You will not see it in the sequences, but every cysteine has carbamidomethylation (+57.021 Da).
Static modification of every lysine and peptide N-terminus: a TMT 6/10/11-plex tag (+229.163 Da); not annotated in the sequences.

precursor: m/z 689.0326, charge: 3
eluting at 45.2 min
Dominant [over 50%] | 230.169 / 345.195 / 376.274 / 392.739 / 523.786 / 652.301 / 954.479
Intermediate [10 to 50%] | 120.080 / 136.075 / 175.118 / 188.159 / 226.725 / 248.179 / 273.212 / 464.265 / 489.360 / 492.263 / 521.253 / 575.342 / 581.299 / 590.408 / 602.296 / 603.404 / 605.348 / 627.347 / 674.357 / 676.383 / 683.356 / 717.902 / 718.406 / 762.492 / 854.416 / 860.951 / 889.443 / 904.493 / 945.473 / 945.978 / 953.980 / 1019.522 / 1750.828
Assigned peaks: 376.27 y1, 489.36 y2, 590.41 y3, 762.49 y5, 523.79 y7++, 581.30 y8++, 860.95 y13++, 345.20 b1, 492.26 b2, 605.35 b3, 676.38 b4, 904.49 b6, 1019.52 b7, 464.27 a2, 683.36 p-NH3+++, 120.08 Imm-F, 230.17 cleaved tag
Proposed peptide: DFLAIDDFDTATIK plus a sodium ion in place of a proton (+21.982 Da), site not determined
Assignment confidence: highly likely

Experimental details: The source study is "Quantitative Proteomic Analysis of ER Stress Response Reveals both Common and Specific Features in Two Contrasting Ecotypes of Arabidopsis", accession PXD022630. Taxon: Arabidopsis thaliana. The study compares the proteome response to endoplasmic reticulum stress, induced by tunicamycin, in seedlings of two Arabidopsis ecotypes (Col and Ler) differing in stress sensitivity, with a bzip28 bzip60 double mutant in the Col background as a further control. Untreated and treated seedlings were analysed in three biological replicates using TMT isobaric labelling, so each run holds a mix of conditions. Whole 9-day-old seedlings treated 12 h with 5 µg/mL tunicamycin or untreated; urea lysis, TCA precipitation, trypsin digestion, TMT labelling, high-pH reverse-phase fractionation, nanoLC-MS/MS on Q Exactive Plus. Conditions of this sample: material: whole seedlings. Proteins were proteolysed with trypsin. The technique used to fragment the peptides was HCD.